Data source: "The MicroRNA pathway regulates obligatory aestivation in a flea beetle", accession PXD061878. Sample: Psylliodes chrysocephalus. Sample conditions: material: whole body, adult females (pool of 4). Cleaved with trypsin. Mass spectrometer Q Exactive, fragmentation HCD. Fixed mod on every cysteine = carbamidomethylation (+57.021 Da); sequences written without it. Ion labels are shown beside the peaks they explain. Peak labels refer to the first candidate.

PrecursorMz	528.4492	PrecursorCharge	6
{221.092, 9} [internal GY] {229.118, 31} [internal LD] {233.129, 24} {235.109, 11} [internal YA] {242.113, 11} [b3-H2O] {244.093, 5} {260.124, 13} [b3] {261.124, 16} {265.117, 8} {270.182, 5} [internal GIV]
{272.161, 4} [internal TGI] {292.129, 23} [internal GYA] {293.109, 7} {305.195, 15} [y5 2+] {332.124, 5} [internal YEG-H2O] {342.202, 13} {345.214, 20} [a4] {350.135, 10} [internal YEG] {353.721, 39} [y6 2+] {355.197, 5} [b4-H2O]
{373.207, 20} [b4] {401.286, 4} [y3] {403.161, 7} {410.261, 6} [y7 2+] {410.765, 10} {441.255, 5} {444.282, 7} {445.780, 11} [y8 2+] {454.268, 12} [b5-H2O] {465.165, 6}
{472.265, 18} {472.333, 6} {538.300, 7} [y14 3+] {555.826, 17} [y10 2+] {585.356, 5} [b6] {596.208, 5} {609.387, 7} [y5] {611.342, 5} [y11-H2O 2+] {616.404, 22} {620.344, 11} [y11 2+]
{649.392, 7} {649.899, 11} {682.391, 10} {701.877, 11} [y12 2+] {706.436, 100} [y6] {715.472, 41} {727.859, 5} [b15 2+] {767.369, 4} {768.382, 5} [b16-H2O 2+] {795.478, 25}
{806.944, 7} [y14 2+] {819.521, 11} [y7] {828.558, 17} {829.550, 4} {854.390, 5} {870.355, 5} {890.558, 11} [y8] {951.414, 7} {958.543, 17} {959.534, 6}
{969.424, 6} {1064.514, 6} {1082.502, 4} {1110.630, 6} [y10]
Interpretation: TTGIVLDSGDGVTHTVPIYEGYALPHAILR, 0.90
PTMs: none
Theoretical neutral mass: 3164.6506 Da
Matched intensity: 58%
Backbone bonds with an ion: 13 of 29
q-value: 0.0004
From protein: Actin (PSYICH_LOCUS1990, A0A9P0G364)
Location: 149-178
Species: Psylliodes chrysocephalus
Residues whose order the peaks leave open: T1-G3, V5-L6, D7-T15, P17-I18, G21-Y22, H26-A27, I28-R30